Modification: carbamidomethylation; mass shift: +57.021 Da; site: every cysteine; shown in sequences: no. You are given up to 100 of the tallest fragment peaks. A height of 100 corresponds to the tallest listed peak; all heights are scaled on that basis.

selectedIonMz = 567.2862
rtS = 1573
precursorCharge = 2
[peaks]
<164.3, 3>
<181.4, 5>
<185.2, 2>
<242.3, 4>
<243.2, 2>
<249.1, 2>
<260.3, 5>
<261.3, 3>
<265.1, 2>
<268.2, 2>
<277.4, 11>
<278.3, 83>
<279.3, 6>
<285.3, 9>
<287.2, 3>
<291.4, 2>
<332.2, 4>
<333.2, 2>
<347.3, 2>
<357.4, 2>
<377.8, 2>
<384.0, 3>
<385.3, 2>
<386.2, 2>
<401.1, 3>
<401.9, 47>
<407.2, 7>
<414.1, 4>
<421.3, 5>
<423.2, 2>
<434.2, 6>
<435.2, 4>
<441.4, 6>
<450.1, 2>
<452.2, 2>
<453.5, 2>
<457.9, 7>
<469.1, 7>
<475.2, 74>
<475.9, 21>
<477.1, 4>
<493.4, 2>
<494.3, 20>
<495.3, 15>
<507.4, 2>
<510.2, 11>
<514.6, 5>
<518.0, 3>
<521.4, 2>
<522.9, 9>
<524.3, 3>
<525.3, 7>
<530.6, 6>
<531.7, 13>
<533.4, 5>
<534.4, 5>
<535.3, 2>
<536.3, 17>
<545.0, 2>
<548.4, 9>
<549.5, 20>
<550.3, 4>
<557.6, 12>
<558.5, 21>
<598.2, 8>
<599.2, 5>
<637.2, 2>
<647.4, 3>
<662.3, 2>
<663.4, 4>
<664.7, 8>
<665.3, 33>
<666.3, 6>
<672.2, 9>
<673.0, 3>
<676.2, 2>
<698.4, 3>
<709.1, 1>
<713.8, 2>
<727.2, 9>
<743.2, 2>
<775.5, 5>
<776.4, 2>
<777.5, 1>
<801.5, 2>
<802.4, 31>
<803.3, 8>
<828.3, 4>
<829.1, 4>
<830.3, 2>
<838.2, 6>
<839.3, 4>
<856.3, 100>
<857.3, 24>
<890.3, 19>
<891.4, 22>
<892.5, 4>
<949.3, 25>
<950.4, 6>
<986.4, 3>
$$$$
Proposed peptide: AIFHEEEPR[+6.0201] (0.99)
Molecular formula: C44[13C]6H74N14O16 | Calculated mass: 1132.5609 Da | Share of listed intensity explained: 57% | Bond coverage: 7 of 8 | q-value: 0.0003 | Species: Mus musculus | Stretches of unproven order: P8-R9
Labelled peaks: b2 at 185.2; y2 at 278.3; b3 at 332.2; y6 2+ at 401.9; y3 at 407.2; b4 at 469.1; y7 2+ at 475.2; y8-H2O 2+ at 522.9; y8 2+ at 531.7; y4 at 536.3; precursor-H2O 2+ at 558.5; b5 at 598.2; y5-H2O at 647.4; y5 at 665.3; y5 isotope at 666.3; b6 at 727.2; y6 at 802.4; y6 isotope at 803.3; b7 at 856.3; b7 isotope at 857.3; y7 at 949.3; y7 isotope at 950.4

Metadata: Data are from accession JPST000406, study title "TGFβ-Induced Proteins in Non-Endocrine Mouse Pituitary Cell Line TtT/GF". Sample source (organism): Mus musculus. Conditions of this sample: strain: TtT/GF; material: cultured cells; silac mix: vehicle (light) and TGFβ (heavy); fraction: fraction 5. Proteolysis: trypsin. Instrument of acquisition: LTQ Orbitrap. Fragment m/z values are accurate only to about 0.5.